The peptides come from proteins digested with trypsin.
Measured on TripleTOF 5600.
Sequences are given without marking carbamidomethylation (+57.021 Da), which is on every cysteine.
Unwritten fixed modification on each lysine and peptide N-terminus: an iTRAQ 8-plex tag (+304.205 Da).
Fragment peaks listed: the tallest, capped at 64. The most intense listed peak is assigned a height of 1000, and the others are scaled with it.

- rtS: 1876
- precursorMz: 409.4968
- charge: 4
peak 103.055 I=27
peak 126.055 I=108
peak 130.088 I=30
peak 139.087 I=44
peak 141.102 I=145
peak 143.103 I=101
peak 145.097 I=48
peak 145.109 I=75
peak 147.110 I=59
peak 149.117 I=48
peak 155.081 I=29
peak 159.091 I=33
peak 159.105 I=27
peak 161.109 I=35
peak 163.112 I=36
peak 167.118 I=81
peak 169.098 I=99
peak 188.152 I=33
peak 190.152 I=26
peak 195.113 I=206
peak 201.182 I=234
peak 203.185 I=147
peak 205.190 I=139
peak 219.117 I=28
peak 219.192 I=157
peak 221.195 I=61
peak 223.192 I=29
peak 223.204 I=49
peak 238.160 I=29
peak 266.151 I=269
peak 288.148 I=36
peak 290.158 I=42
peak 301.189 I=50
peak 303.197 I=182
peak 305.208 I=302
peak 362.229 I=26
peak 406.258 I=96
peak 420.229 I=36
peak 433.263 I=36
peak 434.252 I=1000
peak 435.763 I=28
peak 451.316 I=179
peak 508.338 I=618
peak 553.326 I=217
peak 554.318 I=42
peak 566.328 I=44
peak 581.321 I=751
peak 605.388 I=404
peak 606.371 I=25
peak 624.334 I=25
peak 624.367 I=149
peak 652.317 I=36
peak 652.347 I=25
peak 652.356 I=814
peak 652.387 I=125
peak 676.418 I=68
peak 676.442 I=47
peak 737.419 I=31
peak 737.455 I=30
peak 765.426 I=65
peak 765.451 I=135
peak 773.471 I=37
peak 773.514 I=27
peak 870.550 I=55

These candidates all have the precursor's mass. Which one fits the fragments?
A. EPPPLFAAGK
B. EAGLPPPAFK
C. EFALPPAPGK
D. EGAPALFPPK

Answer: C

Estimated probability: 99%
Labelled peaks: 155.081: int(PG); 167.118: int(PP-CO); 195.113: int(PP); 303.197: y3++; 305.208: tag ion; 406.258: a1; 434.252: b1; 435.763: y6++; 451.316: y1; 508.338: y2; 553.326: a2; 581.321: b2; 605.388: y3; 624.367: a3; 652.356: b3; 676.418: y4; 765.451: b4; 773.471: y5